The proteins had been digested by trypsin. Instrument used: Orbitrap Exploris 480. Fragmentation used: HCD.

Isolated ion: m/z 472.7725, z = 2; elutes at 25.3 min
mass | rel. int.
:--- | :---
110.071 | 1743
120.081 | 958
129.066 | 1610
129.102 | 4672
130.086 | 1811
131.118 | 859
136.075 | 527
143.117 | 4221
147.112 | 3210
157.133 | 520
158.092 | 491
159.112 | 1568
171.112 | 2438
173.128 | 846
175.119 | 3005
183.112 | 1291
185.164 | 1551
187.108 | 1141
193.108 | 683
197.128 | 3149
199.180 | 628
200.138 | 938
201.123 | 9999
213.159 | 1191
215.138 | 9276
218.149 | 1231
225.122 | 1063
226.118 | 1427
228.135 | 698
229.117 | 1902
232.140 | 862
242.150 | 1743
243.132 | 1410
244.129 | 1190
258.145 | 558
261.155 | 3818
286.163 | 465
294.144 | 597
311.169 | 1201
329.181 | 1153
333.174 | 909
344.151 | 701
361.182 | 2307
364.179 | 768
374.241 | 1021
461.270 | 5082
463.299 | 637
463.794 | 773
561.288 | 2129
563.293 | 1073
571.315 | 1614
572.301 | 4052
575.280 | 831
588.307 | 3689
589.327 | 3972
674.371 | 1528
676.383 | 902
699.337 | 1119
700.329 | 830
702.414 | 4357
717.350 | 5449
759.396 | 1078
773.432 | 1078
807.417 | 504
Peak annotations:
129.102	y1-H2O
130.086	y1-NH3
147.112	y1
215.138	a2
225.122	b2-H2O
243.132	b2
244.129	y2-NH3
261.155	y2
286.163	y5-H2O++
311.169	int IQS-H2O
329.181	int IQS
374.241	y3
461.270	y4
571.315	b5
572.301	y5-NH3
589.327	y5
702.414	y6
Putative peptide: EIIQSLNK (99%)
Modifications: none; Elemental formula: C41H73N11O14; Calculated monoisotopic mass: 943.5338 Da; Precursor error: -3.6 ppm; Cleavages seen: 6 of 7; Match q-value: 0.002; Precursor neutral mass: 943.530 Da